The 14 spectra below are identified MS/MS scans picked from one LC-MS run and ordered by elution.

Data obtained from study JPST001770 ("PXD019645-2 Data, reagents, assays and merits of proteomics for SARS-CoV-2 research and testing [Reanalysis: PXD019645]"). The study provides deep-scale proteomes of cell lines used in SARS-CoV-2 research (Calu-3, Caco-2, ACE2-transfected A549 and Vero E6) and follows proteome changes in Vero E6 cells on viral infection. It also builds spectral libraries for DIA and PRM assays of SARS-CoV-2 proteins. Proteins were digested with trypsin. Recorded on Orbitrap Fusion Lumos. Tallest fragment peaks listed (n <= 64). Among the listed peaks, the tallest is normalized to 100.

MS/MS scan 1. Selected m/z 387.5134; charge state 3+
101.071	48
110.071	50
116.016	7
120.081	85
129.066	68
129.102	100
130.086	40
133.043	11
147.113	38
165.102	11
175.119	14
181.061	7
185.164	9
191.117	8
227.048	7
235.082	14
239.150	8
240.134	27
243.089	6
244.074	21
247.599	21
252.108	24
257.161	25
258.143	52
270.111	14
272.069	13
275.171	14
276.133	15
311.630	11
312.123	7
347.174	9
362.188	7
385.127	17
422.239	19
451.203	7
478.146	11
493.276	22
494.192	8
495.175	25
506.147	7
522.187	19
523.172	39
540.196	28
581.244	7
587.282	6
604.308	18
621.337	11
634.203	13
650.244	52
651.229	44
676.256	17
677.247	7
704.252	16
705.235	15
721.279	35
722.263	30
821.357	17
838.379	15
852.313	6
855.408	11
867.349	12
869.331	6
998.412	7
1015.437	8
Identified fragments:
147.113: y1
275.171: y2
422.239: y3
493.276: y4
621.337: y5
540.196: b4
129.102: y1-H2O
130.086: y1-NH3
257.161: y2-H2O
258.143: y2-NH3
604.308: y5-NH3
855.408: y7-NH3
1015.437: y8-NH3
272.069: b2-NH3
385.127: b3-H2O
522.187: b4-H2O
523.172: b4-NH3
650.244: b5-H2O
651.229: b5-NH3
721.279: b6-H2O
722.263: b6-NH3
869.331: b7-NH3
101.071: a1
252.108: internal NH
276.133: internal FQ
451.203: internal NHQA
110.071: immonium H
120.081: immonium F
133.043: immonium C(cam)
Candidates, best first:
1) QC(cam)NHQAFQK (almost certain)
Formula: C48H73N17O15S | Error: -0.8 ppm | Backbone bonds with an ion: 5 of 8 | Precursor neutral mass: 1159.518 Da | Order not fixed by the main ion series: Q1-H4

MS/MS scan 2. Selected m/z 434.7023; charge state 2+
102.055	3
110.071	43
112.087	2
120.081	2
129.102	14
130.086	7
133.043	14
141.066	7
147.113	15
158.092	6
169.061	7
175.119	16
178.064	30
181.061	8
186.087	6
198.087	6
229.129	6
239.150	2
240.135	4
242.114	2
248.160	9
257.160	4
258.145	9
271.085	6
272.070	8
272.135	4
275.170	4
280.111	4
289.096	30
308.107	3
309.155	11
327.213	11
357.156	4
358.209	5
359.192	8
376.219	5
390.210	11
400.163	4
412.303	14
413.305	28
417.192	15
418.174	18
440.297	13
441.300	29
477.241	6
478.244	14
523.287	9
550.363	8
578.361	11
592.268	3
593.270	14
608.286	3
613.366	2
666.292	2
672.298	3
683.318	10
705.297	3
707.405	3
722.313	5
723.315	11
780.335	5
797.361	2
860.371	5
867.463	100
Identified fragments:
147.113: y1
248.160: y2
376.219: y3
523.287: y4
683.318: y5
797.361: y6
186.087: b2
129.102: y1-H2O
130.086: y1-NH3
358.209: y3-H2O
359.192: y3-NH3
666.292: y5-NH3
780.335: y6-NH3
169.061: b2-NH3
158.092: a2
120.081: immonium F
133.043: immonium C(cam)
Candidates, best first:
1) ANC(cam)FQTK (highly likely)
Formula: C36H57N11O12S | Error: -1.0 ppm | Backbone bonds with an ion: 6 of 6 | Precursor neutral mass: 867.390 Da | Order not fixed by the main ion series: none

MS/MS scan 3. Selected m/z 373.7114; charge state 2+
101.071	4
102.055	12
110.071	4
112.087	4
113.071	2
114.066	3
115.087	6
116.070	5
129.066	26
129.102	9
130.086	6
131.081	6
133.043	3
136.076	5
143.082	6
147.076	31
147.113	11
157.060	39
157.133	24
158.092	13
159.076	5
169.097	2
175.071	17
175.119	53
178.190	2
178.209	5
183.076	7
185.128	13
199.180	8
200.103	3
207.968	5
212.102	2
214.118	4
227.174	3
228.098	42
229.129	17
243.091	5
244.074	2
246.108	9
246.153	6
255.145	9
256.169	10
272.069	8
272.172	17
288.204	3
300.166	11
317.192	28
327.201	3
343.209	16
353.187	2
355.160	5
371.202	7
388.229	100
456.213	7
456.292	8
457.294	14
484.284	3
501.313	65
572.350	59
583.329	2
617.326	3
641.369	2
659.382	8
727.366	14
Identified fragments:
175.119: y1
246.153: y2
317.192: y3
388.229: y4
501.313: y5
572.350: y6
659.382: y7
175.071: b2
246.108: b3
158.092: y1-NH3
229.129: y2-NH3
300.166: y3-NH3
371.202: y4-NH3
484.284: y5-NH3
641.369: y7-H2O
157.060: b2-H2O
228.098: b3-H2O
147.076: a2
115.087: internal AA-CO
131.081: internal SA-CO
143.082: internal AA
157.133: internal AL-CO
159.076: internal SA
185.128: internal AL
214.118: internal AAA
327.201: internal ALAA
112.087: immonium R-NH3
Candidates, best first:
1) SSALAAAR (almost certain)
Formula: C30H55N11O11 | Error: -0.0 ppm | Backbone bonds with an ion: 7 of 7 | Precursor neutral mass: 745.408 Da | Order not fixed by the main ion series: none

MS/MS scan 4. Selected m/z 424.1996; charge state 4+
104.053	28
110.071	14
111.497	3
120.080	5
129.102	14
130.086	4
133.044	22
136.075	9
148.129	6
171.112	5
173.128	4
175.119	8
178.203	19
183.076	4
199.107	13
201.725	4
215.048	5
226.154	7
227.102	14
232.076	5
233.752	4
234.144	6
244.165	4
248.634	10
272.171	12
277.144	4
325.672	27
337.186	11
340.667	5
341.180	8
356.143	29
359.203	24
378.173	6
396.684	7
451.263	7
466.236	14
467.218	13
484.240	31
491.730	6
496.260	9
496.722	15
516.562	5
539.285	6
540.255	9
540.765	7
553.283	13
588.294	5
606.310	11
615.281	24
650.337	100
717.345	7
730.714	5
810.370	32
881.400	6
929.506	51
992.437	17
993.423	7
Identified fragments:
175.119: y1
272.171: y2
359.203: y3
496.260: y4
248.634: y4 2+
553.283: y5
277.144: y5 2+
650.337: y6
325.672: y6 2+
810.370: y7
881.400: y8
491.730: y9 2+
540.255: y10 2+
226.154: b2
484.240: b4
615.281: b5
396.684: y7-H2O 2+
337.186: b3-H2O
467.218: b4-NH3
171.112: internal PT-CO
199.107: internal PT
227.102: internal PE
232.076: internal AC(cam)
356.143: internal PEE
104.053: immonium M
110.071: immonium H
133.044: immonium C(cam)
Candidates, best first:
1) KPEEMPTAC(cam)PGHSPR (almost certain)
Formula: C70H112N22O23S2 | Error: -1.1 ppm | Backbone bonds with an ion: 12 of 14 | Precursor neutral mass: 1692.769 Da | Order not fixed by the main ion series: K1-P2

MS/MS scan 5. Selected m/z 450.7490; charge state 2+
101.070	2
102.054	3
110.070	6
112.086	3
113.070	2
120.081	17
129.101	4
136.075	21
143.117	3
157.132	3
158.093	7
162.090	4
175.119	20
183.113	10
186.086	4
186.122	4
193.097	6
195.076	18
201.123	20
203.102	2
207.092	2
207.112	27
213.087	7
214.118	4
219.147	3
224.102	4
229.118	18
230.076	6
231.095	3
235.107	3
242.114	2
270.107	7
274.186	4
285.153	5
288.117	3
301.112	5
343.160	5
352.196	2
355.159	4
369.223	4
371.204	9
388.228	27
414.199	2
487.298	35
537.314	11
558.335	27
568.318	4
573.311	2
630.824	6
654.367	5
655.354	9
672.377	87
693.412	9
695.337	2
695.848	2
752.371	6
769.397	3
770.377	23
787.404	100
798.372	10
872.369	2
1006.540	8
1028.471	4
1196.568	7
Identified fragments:
175.119: y1
274.186: y2
388.228: y3
487.298: y4
558.335: y5
672.377: y6
787.404: y7
229.118: b2
343.160: b3
414.199: b4
158.093: y1-NH3
371.204: y3-NH3
655.354: y6-NH3
769.397: y7-H2O
770.377: y7-NH3
201.123: a2
186.086: internal NA
186.122: internal VN-CO
214.118: internal VN
230.076: internal DN
285.153: internal NAV
301.112: internal DNA
112.086: immonium R-NH3
Candidates, best first:
1) IDNAVNVR (almost certain)
Formula: C37H65N13O13 | Error: +1.1 ppm | Backbone bonds with an ion: 7 of 7 | Precursor neutral mass: 899.483 Da | Order not fixed by the main ion series: none

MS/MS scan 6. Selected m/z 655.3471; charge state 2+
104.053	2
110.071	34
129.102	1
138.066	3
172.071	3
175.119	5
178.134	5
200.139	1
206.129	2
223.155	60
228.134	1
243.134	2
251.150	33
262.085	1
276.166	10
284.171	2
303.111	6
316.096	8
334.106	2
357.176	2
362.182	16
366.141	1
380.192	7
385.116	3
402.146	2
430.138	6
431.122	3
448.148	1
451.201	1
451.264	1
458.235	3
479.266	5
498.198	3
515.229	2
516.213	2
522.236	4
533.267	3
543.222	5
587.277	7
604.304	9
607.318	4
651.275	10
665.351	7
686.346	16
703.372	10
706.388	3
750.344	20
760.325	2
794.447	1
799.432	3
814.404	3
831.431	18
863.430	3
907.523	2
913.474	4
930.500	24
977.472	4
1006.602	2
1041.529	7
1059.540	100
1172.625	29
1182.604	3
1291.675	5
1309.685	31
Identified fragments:
175.119: y1
276.166: y2
533.267: y4
604.304: y5
703.372: y6
831.431: y7
930.500: y8
1059.540: y9
1172.625: y10
251.150: b2
380.192: b3
479.266: b4
607.318: b5
706.388: b6
587.277: y5-NH3
686.346: y6-NH3
814.404: y7-NH3
913.474: y8-NH3
1041.529: y9-H2O
362.182: b3-H2O
223.155: a2
451.264: a4
1309.685: prec
200.139: internal VQ-CO
228.134: internal VQ
243.134: internal IE
357.176: internal EVQ
110.071: immonium H
Candidates, best first:
1) HIEVQVAQETR (almost certain)
Formula: C55H92N18O19 | Error: +0.8 ppm | Backbone bonds with an ion: 9 of 10 | Precursor neutral mass: 1308.680 Da | Order not fixed by the main ion series: Q8-E9

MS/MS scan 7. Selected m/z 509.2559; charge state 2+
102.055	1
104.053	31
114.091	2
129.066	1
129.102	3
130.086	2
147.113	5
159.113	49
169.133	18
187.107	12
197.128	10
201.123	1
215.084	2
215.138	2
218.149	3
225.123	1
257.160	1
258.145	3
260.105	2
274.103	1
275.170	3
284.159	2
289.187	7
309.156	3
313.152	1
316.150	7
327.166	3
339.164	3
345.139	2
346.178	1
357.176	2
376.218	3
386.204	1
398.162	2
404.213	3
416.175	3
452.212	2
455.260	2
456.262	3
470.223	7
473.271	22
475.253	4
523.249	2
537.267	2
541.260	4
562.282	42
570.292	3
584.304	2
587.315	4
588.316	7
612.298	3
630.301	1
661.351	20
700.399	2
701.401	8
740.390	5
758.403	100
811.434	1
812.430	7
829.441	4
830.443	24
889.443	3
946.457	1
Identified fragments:
147.113: y1
218.149: y2
289.187: y3
404.213: y4
475.253: y5
562.282: y6
661.351: y7
758.403: y8
889.443: y9
946.457: y10
129.066: b2
260.105: b3
129.102: y1-H2O
130.086: y1-NH3
201.123: y2-NH3
386.204: y4-H2O
740.390: y8-H2O
159.113: internal VS-CO
169.133: internal PV-CO
187.107: internal VS
197.128: internal PV
258.145: internal VSA
274.103: internal SAD
284.159: internal PVS
345.139: internal SADA
470.223: internal PVSAD
541.260: internal PVSADA
104.053: immonium M
Candidates, best first:
1) AGMPVSADAAK (almost certain)
Formula: C42H72N12O15S | Error: +1.1 ppm | Backbone bonds with an ion: 10 of 10 | Precursor neutral mass: 1016.497 Da | Order not fixed by the main ion series: none

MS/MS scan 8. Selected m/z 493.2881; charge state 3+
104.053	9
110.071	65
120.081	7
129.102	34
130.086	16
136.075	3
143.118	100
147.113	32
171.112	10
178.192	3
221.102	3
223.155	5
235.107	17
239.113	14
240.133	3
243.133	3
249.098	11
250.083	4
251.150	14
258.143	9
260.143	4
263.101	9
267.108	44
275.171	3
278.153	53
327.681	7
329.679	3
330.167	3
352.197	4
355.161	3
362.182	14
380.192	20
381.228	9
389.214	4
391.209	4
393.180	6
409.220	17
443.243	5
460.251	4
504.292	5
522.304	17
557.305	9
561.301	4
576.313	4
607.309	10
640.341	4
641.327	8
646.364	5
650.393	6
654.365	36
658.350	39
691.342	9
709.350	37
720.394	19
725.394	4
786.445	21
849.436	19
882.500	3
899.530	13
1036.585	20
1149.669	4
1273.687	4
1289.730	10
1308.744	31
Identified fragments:
147.113: y1
275.171: y2
389.214: y3
460.251: y4
561.301: y5
658.350: y6
329.679: y6 2+
786.445: y7
899.530: y8
1036.585: y9
1149.669: y10
171.112: b2
129.102: y1-H2O
130.086: y1-NH3
258.143: y2-NH3
640.341: y6-H2O
641.327: y6-NH3
882.500: y8-NH3
1289.730: y12-H2O
143.118: a2
223.155: internal LH-CO
251.150: internal LH
352.197: internal TLH
409.220: internal GTLH
110.071: immonium H
Candidates, best first:
1) GIGTLHLKPTANQK (almost certain)
Formula: C65H112N20O19 | Error: +0.8 ppm | Backbone bonds with an ion: 11 of 13 | Precursor neutral mass: 1476.842 Da | Order not fixed by the main ion series: G1-I2, G3-T4
Another precursor seems to contribute: HEILTDMK (2+, m/z 493.75): b2 267.108, y2 278.153, b3 380.192, y3 393.180, y5 607.309, b6 709.350, y6 720.394, y7 849.436

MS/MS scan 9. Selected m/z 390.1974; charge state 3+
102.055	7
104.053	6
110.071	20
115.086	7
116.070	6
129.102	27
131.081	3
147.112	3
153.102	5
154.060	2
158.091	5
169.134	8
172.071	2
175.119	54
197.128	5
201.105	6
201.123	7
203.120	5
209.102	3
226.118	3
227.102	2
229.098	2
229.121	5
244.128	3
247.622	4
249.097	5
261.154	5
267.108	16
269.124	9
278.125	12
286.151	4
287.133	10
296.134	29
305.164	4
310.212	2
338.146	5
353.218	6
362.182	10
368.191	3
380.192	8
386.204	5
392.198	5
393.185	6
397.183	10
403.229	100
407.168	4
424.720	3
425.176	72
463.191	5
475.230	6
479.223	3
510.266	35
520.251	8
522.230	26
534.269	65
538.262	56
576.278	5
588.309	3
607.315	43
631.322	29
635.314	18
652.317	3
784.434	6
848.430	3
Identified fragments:
175.119: y1
403.229: y3
534.269: y4
631.322: y5
296.134: b3
425.176: b4
538.262: b5
635.314: b6
158.091: y1-NH3
286.151: y2-H2O
287.133: y2-NH3
386.204: y3-NH3
278.125: b3-H2O
407.168: b4-H2O
520.251: b5-H2O
131.081: a2
397.183: a4
510.266: a5
607.315: a6
209.102: internal AH
249.097: internal HE-H2O
267.108: internal HE
338.146: internal AHE
362.182: internal HEL-H2O
380.192: internal HEL
102.055: immonium E
104.053: immonium M
110.071: immonium H
Candidates, best first:
1) SAHELPMVER (almost certain)
Formula: C49H81N15O16S | Error: -0.2 ppm | Backbone bonds with an ion: 6 of 9 | Precursor neutral mass: 1167.570 Da | Order not fixed by the main ion series: S1-H3, V8-E9

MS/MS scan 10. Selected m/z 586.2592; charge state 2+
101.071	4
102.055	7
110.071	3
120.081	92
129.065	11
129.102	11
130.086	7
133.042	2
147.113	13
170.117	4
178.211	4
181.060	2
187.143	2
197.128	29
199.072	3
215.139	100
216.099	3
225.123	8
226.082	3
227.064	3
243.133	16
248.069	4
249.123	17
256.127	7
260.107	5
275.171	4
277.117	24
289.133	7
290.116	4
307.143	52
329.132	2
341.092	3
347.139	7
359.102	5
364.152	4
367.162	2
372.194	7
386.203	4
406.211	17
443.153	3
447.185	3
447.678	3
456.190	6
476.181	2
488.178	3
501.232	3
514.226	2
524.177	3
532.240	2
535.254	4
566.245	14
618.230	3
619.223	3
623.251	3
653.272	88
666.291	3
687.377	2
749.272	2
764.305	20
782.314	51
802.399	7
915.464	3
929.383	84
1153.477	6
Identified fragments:
147.113: y1
307.143: y2
406.211: y3
566.245: y4
653.272: y5
782.314: y6
929.383: y7
243.133: b2
129.102: y1-H2O
130.086: y1-NH3
289.133: y2-H2O
290.116: y2-NH3
764.305: y6-H2O
456.190: y7-H2O 2+
225.123: b2-H2O
372.194: b3-H2O
501.232: b4-H2O
102.055: a1
215.139: a2
248.069: internal SC(cam)
249.123: internal FE-CO
260.107: internal C(cam)V
277.117: internal FE
347.139: internal SC(cam)V
364.152: internal FES
476.181: internal ESC(cam)V
524.177: internal FESC(cam)
120.081: immonium F
133.042: immonium C(cam)
Candidates, best first:
1) EIFESC(cam)VC(cam)K (almost certain)
Formula: C49H78N12O17S2 | Error: -0.9 ppm | Backbone bonds with an ion: 7 of 8 | Precursor neutral mass: 1170.504 Da | Order not fixed by the main ion series: E1-I2

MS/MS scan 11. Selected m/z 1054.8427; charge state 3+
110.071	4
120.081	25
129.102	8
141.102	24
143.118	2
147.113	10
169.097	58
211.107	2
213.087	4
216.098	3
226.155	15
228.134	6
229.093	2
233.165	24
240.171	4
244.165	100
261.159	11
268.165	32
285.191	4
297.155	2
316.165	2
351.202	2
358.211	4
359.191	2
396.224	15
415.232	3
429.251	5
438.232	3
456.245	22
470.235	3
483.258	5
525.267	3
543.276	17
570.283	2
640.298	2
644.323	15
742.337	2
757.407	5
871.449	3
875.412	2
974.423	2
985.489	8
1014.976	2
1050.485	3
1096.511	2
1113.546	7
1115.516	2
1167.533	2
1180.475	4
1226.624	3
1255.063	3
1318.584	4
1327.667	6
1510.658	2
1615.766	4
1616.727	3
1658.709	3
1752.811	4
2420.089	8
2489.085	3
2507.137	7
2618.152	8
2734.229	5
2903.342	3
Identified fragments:
147.113: y1
244.165: y2
359.191: y3
456.245: y4
543.276: y5
644.323: y6
757.407: y7
871.449: y8
985.489: y9
1113.546: y10
1226.624: y11
1327.667: y12
1615.766: y14
1752.811: y15
2420.089: y22
2507.137: y23
261.159: b2
358.211: b3
429.251: b4
129.102: y1-H2O
226.155: y2-H2O
438.232: y4-H2O
525.267: y5-H2O
1096.511: y10-NH3
2618.152: y24-NH3
233.165: a2
141.102: internal PA-CO
169.097: internal PA
213.087: internal PD
216.098: internal QS
228.134: internal VQ
229.093: internal NN
268.165: internal PAV
396.224: internal PAVQ
470.235: internal LQNN
483.258: internal PAVQS
570.283: internal PAVQSS
110.071: immonium H
120.081: immonium F
Candidates, best first:
1) FLPAVQSSSFASSTHC(cam)QTLQNNITSPDPK (almost certain)
Formula: C136H212N38O47S | Error: -0.8 ppm | Backbone bonds with an ion: 19 of 28 | Precursor neutral mass: 3161.506 Da | Order not fixed by the main ion series: F1-L2, V5-Q6, S8-T14, C16-Q17

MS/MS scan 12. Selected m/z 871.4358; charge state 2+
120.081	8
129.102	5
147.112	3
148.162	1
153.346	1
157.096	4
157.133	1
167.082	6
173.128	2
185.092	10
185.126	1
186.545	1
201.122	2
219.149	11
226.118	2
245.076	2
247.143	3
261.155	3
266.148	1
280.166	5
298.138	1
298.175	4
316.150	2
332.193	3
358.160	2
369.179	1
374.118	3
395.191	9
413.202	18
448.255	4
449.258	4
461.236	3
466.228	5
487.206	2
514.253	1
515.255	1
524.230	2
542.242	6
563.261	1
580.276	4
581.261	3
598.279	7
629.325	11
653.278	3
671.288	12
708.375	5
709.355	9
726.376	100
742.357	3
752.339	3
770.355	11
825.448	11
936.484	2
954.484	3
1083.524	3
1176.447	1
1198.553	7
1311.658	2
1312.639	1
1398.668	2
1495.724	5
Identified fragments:
147.112: y1
261.155: y2
332.193: y3
461.236: y4
629.325: y6
726.376: y7
825.448: y8
954.484: y9
1083.524: y10
1198.553: y11
1311.658: y12
1398.668: y13
1495.724: y14
247.143: b2
129.102: y1-H2O
514.253: y5-H2O
708.375: y7-H2O
709.355: y7-NH3
936.484: y9-H2O
219.149: a2
157.096: internal PS-CO
167.082: internal PS-H2O
173.128: internal SL-CO
185.092: internal PS
201.122: internal SL
245.076: internal DE
266.148: internal PPA
280.166: internal PSL-H2O
298.138: internal PAE
298.175: internal PSL
316.150: internal SLD
358.160: internal LDE
374.118: internal DEE
395.191: internal PPAE
413.202: internal PSLD
466.228: internal PPAEA
542.242: internal PSLDE
671.288: internal PSLDEE
120.081: immonium F
Candidates, best first:
1) VFPSLDEEVPPAEANK (almost certain)
Formula: C78H120N18O27 | Error: +0.0 ppm | Backbone bonds with an ion: 13 of 15 | Precursor neutral mass: 1740.857 Da | Order not fixed by the main ion series: V1-F2, P11-A12

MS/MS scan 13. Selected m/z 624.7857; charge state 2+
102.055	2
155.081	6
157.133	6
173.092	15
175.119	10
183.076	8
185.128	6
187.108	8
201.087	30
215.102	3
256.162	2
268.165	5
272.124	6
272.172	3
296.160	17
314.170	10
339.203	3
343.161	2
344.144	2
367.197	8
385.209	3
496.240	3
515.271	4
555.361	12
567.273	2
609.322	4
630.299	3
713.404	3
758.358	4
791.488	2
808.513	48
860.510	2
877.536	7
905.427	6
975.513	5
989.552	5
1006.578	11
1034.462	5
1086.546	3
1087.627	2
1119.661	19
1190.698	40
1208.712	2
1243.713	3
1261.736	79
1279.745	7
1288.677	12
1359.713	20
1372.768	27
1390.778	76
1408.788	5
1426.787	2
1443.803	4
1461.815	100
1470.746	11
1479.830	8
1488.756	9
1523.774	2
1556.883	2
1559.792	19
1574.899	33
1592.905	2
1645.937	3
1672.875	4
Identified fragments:
175.119: y1
272.172: y2
515.271: y4
630.299: y5
758.358: y6
905.427: y7
1034.462: y8
567.273: y9 2+
215.102: b2
344.144: b3
187.108: a2
102.055: immonium E
Candidates, best first:
1) DVEFQDGWPR (highly likely)
Formula: C56H77N15O18 | Error: -0.2 ppm | Backbone bonds with an ion: 8 of 9 | Precursor neutral mass: 1247.557 Da | Order not fixed by the main ion series: G7-W8

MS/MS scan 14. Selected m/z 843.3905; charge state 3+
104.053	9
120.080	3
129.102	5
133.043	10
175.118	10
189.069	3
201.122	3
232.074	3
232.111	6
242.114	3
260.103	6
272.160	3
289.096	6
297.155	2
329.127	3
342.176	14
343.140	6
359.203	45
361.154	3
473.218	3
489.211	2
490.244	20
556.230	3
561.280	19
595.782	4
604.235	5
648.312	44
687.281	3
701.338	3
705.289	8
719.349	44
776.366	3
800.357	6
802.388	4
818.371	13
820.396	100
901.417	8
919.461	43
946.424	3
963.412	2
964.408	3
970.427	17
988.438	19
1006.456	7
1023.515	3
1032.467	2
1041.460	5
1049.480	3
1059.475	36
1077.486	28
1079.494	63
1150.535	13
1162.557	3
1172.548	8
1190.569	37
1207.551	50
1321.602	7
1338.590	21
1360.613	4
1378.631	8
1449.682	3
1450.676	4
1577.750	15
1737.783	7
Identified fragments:
175.118: y1
359.203: y3
490.244: y4
561.280: y5
648.312: y6
719.349: y7
820.396: y8
919.461: y9
1079.494: y10
1150.535: y11
1207.551: y12
1338.590: y13
489.211: b4
604.235: b5
705.289: b6
818.371: b7
1006.456: b9
1077.486: b10
1190.569: b11
595.782: b11 2+
1321.602: b12
1378.631: b13
1449.682: b14
342.176: y3-NH3
473.218: y4-NH3
701.338: y7-H2O
802.388: y8-H2O
687.281: b6-H2O
800.357: b7-H2O
988.438: b9-H2O
1059.475: b10-H2O
1172.548: b11-H2O
1360.613: b13-H2O
189.069: internal MG
201.122: internal VT
232.074: internal AC(cam)
272.160: internal SAL
289.096: internal GAC(cam)
343.140: internal C(cam)VT-H2O
361.154: internal C(cam)VT
104.053: immonium M
133.043: immonium C(cam)
1450.676: b14 isotope
Candidates, best first:
1) KDMNDTLTSALMGAC(cam)VTASAMPSR (almost certain)
Formula: C101H174N30O37S4 | Error: -1.7 ppm | Backbone bonds with an ion: 18 of 23 | Precursor neutral mass: 2527.150 Da | Order not fixed by the main ion series: K1-N4, T8-S9, P22-S23